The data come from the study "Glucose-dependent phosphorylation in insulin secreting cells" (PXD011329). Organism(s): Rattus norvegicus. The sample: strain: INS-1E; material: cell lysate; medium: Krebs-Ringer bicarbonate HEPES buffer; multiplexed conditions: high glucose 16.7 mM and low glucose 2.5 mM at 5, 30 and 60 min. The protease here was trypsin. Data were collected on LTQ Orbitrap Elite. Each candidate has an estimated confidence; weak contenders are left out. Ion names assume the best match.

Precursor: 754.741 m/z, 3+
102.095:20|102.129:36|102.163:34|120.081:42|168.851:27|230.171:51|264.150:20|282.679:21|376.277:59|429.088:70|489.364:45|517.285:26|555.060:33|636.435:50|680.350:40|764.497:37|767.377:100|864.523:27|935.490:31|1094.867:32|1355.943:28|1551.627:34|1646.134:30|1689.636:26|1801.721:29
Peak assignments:
ion	m/z
y1	376.277
y2	489.364
y3	636.435
y5	764.497
b3	517.285
b4	680.350
b5	767.377
b7	935.490
imm F	120.081
whole tag	230.171
Leading candidate: [TMT6plex]-ASEYSPASLDTFGAFLK[TMT6plex]
Match probability: 90%
Calculated mass: 2261.1985 Da
Order not shown by the fragments: A1-E3, P6-A7, S8-F12, G13-A14